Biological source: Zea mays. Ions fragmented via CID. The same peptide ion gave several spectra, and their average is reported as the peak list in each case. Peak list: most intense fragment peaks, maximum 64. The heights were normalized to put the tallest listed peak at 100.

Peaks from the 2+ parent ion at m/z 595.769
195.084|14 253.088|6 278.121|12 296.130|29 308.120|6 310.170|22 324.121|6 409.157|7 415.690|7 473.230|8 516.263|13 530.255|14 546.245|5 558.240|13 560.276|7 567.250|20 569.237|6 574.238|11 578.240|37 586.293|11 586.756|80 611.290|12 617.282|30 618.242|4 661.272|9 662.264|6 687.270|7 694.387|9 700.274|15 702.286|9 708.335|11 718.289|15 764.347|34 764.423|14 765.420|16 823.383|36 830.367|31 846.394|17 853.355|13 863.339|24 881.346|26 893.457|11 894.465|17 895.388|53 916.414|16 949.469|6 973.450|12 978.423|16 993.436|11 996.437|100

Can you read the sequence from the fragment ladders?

The neutral mass of the precursor (m/z 595.769, 2+) is 1189.523 Da.

y ladder (C-terminus first), start = water + proton (19.018):
y2 310.170: +291.152 = a gap, perhaps K + Y
y3 473.230: +163.060 = Y
y4 530.255: +57.025 = G
y5 617.282: +87.027 = S
y6 764.347: +147.065 = F
y7 895.388: +131.041 = M
y8 996.437: +101.049 = T
From the final y ion to the whole peptide (MH+): 194.09 = a gap, perhaps G + H, or P + P

Starting from a proton (1.007), the b series reads from the N-terminus:
b2 195.084: +194.077 = a gap, perhaps G + H
b3 296.130: +101.046 = T
b5 574.238: +278.108 = a gap, perhaps D + Y, or F + M
b6 661.272: +87.034 = S
b7 718.289: +57.017 = G
b8 881.346: +163.057 = Y
From the last b ion to the whole peptide (MH+ - H2O): 291.17 = a gap, perhaps K + Y

Putting the steps together: [gap 194.077]TMFSGY[gap 291.152]. This is not a full sequence.

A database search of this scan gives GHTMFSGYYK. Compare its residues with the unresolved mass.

The gap of 194.077 is GH, calculated 194.080.
The gap of 291.152 is YK, calculated 291.158.
The whole peptide comes to 1189.523 Da, against 1189.523 measured.

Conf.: 99%
Annotated peaks: 195.084: b2, 278.121: b3-18, 296.130: b3, 308.120: internal-SGY, 310.170: y2, 409.157: b4-18, 473.230: y3, 530.255: y4, 546.245: a5, 558.240: y9-18^2+, 567.250: y9^2+, 574.238: b5, 586.756: precursor-18^2+, 617.282: y5, 661.272: b6, 700.274: b7-18, 718.289: b7, 764.347: y6, 853.355: a8, 863.339: b8-18, 881.346: b8, 895.388: y7, 978.423: y8-18, 996.437: y8